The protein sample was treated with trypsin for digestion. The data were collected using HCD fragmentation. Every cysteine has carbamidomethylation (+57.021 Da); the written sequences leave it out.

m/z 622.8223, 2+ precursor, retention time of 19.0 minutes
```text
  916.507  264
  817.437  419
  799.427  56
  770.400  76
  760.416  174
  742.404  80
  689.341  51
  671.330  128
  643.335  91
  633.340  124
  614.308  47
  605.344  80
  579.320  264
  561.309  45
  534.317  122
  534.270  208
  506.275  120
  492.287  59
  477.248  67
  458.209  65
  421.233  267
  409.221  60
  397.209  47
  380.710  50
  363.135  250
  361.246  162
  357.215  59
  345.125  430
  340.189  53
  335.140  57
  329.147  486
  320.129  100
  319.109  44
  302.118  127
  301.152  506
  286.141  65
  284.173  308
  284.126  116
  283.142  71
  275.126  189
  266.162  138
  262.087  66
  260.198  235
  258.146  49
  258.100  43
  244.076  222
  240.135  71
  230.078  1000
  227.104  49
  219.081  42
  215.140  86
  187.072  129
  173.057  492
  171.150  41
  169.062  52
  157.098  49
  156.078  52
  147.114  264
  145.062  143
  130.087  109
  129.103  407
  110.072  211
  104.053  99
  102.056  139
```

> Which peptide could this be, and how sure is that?
[Carbamyl]-EGVVGPELHHK - 99%

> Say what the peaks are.
102.056 = Imm-E, 110.072 = Imm-H, 129.103 = y1-H2O, 130.087 = y1-NH3, 145.062 = a1, 147.114 = y1, 157.098 = int. GV, 173.057 = b1, 227.104 = int. PE, 230.078 = b2, 266.162 = y2-H2O, 275.126 = int. HH, 284.126 = int. GPE, 284.173 = y2, 301.152 = a3, 329.147 = b3, 340.189 = int. PEL, 380.710 = y6++, 397.209 = int. GPEL, 409.221 = y7++, 421.233 = y3, 477.248 = int. PELH, 534.317 = y4, 614.308 = p-NH3++, 742.404 = y6-H2O, 760.416 = y6, 799.427 = y7-H2O, 817.437 = y7, 916.507 = y8